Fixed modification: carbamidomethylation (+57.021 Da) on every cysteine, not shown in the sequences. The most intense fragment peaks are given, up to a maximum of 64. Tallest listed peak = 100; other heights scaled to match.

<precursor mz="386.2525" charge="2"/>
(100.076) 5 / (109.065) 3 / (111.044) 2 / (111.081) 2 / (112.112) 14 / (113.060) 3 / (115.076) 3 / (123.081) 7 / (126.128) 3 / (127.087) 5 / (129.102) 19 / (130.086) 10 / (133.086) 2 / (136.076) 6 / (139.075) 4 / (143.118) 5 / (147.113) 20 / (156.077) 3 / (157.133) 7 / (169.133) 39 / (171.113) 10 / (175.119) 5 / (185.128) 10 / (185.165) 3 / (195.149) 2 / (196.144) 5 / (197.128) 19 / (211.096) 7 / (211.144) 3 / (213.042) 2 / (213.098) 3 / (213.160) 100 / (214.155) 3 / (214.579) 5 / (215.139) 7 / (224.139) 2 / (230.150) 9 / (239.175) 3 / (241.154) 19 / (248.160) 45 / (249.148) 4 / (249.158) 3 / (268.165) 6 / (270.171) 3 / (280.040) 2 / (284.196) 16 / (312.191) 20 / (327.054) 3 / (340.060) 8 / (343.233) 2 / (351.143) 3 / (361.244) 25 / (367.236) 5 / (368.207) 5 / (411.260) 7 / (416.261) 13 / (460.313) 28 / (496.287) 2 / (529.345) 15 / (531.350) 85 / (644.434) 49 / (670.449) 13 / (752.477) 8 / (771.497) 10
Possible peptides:
- (+26)-TLAVITK: favoured, 80%
Observed mass: 770.490 Da
Peak assignments:
- y1 +K, 147.113
- y2 +T, 248.160
- y3 +I, 361.244
- y4 +V, 460.313
- y5 +A, 531.350
- y6 +L, 644.434
- b2 +(+26)-TL, 241.154
- b3 +A, 312.191
- b4 +V, 411.260
- y1-H2O, 129.102
- y1-NH3, 130.086
- y2-H2O, 230.150
- y3-H2O, 343.233
- a1, 100.076
- a2, 213.160
- a3, 284.196
- p, 771.497
- internal AV-CO, 143.118
- internal LA-CO, 157.133
- internal AV, 171.113
- internal LA, 185.128
- internal IT-H2O, 197.128
- internal IT, 215.139

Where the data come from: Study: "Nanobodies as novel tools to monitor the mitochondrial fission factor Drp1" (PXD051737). The sample was sourced from Homo sapiens. The sample: strain: U2OS; material: cell lysate pull-down (bound fraction); extract: nanotrap immunoprecipitation. Proteins were proteolysed with trypsin. These spectra were measured on Q Exactive HF. Charge deconvolution was applied to those fragments whose charge was readable.